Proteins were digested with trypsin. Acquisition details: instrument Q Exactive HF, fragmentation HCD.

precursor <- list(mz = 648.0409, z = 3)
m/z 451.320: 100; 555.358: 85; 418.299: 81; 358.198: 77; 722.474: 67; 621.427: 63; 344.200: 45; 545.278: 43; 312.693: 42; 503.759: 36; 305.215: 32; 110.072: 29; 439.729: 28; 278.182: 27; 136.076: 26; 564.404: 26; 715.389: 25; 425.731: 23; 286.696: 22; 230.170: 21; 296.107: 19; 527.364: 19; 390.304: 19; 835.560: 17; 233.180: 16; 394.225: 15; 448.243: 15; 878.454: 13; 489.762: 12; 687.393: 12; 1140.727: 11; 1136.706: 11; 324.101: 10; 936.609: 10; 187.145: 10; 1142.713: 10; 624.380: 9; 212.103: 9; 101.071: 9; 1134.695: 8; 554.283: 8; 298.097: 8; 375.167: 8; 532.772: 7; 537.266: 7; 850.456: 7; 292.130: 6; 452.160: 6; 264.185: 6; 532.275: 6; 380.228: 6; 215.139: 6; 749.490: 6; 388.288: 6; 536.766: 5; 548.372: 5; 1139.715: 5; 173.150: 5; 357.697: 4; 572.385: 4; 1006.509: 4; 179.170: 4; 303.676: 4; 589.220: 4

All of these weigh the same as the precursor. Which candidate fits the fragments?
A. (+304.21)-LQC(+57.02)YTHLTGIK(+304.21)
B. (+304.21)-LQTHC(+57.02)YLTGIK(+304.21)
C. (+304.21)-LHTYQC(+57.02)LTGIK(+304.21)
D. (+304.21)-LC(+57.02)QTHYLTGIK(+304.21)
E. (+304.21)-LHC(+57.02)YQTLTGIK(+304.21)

Choice E, (+304.21)-LHC(+57.02)YQTLTGIK(+304.21). Matching b and y ions: 7 for A, 7 for B, 9 for C, 7 for D and 16 for E.

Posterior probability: 99%
Peak assignments: 101.071 (imm(Q)) | 110.072 (imm(H)) | 136.076 (imm(Y)) | 187.145 (int TL-CO) | 215.139 (int TL) | 278.182 (b2++) | 292.130 (int YQ) | 296.107 (int C(+57.02)Y-CO) | 298.097 (int HC(+57.02)) | 305.215 (tag ion) | 324.101 (int C(+57.02)Y) | 358.198 (b3++) | 390.304 (a1) | 418.299 (b1) | 439.729 (b4++) | 451.320 (y1) | 452.160 (int C(+57.02)YQ) | 503.759 (b5++) | 527.364 (a2) | 545.278 (b6-H2O++) | 554.283 (b6++) | 555.358 (b2) | 564.404 (y2) | 589.220 (int HC(+57.02)YQ) | 621.427 (y3) | 687.393 (a3) | 715.389 (b3) | 722.474 (y4) | 835.560 (y5) | 850.456 (a4) | 878.454 (b4) | 936.609 (y6) | 1006.509 (b5)